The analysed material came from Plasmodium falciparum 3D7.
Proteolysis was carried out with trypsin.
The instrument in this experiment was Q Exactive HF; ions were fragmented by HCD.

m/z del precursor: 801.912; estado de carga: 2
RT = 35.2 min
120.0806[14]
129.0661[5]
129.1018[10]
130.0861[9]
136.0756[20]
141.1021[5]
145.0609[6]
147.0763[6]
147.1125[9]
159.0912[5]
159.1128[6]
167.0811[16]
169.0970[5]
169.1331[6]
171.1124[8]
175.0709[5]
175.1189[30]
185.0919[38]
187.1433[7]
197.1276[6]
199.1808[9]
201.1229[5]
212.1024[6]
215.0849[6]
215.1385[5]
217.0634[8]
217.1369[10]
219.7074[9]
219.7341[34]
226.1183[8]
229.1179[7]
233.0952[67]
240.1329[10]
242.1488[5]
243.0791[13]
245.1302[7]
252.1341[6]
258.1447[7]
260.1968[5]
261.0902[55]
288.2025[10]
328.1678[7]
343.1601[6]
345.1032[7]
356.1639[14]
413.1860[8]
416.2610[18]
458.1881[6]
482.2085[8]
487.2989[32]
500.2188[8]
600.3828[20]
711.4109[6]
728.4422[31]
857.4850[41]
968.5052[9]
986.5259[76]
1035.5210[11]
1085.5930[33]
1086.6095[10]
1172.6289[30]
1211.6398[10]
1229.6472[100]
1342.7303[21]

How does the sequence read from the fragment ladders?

In neutral form, the 2+ precursor at m/z 801.912 has a mass of 1601.809 Da.

From a start of water plus a proton (19.018), the y ions read from the C-terminal end:
y1 175.1189: +156.1011 = R
y2 288.2025: +113.0836 = L/I
y3 416.2610: +128.0585 = Q
y4 487.2989: +71.0379 = A
y5 600.3828: +113.0839 = L/I
y6 728.4422: +128.0594 = Q
y7 857.4850: +129.0428 = E
y8 986.5259: +129.0409 = E
y9 1085.5930: +99.0671 = V
y10 1172.6289: +87.0359 = S
y11 1229.6472: +57.0183 = G
y12 1342.7303: +113.0831 = L/I
Last y ion to whole peptide (MH+): 260.09 = maybe E + M; order not shown

That gives [gap 260.09]LGSVEEQLAQLR; these steps do not settle the rest. L = Leu or Ile.

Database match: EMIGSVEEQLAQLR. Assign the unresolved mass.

Gap 260.09 -> EM (260.083)
Its calculated mass is 1601.808 Da, and the precursor gives 1601.809.

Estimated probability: 0.99
Explained peaks:
y_1	175.1189
y_2	288.2025
y_3	416.2610
y_4	487.2989
y_5	600.3828
y_6	728.4422
y_7	857.4850
y_8	986.5259
y_9	1085.5930
y_10	1172.6289
y_11	1229.6472
y_12	1342.7303
b_2	261.0902
y_6-NH3	711.4109
y_11-H2O	1211.6398
b_2-H2O	243.0791
b_3-H2O	356.1639
b_4-H2O	413.1860
b_5-H2O	500.2188
a_2	233.0952
internal GS	145.0609
internal IG	171.1124
internal VE-CO	201.1229
internal MI-CO	217.1369
internal VE	229.1179
internal IGS-H2O	240.1329
internal QL	242.1488
internal MI	245.1302
internal IGS	258.1447